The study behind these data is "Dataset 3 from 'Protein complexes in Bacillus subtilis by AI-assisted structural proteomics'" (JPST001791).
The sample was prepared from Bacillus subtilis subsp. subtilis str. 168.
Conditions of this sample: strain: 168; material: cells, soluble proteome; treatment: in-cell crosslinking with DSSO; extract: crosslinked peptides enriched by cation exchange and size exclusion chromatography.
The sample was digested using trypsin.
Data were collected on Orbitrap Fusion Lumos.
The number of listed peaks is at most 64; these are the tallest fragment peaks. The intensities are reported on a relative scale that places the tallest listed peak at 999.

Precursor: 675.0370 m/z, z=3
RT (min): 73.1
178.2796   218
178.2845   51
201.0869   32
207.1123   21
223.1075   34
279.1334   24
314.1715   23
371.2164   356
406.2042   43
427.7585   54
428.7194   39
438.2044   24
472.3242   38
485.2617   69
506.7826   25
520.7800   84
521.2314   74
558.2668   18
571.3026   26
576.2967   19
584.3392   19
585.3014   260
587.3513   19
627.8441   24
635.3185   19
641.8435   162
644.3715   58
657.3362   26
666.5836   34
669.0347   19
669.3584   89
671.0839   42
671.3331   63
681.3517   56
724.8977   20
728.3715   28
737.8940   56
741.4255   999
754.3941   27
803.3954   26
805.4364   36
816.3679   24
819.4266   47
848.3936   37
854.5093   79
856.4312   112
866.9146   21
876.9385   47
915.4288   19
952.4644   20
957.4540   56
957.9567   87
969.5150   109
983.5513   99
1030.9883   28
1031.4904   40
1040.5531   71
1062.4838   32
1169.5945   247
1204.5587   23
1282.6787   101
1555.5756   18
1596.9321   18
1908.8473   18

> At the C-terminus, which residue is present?
The residue is arginine (R).

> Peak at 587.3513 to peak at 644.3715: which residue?
The gap amounts to 57.0202; the matching residue is glycine (G) at residue mass 57.0215.

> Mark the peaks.
472.32: y(4)+, 587.35: y(5)+ +D, 644.37: y(6)+ +G, 741.43: y(7)+ +P, 371.22: y(7)++, 854.51: y(8)+ +L, 427.76: y(8)++, 983.55: y(9)+ +E, 584.34: y(11)++ +LA, 558.27: b(5)+, 657.34: b(6)+ +V, 728.37: b(7)+ +A, 856.43: b(8)+ +Q, 428.72: b(8)++, 969.52: b(9)+ +L, 485.26: b(9)++, 1040.55: b(10)+ +A, 520.78: b(10)++, 1169.59: b(11)+ +E, 585.30: b(11)++, 1282.68: b(12)+ +L, 641.84: b(12)++, 576.30: b(11)-H2O++, 223.11: a(2)+, 669.03: precursor-H2O+++, 669.36: precursor-NH3+++, 201.09: int(AE), 314.17: int(LAE)

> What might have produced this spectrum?
SYGIHVAQLAELPGDLIAR [very strong]

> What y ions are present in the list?
y4, y5, y6, y7, y8, y9 and y11.

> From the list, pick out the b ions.
b5, b6, b7, b8, b9, b10, b11 and b12.

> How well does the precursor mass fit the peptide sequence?
theoretical_mz=675.0372; error=-0.3 ppm.

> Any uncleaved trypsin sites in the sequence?
Count: 0.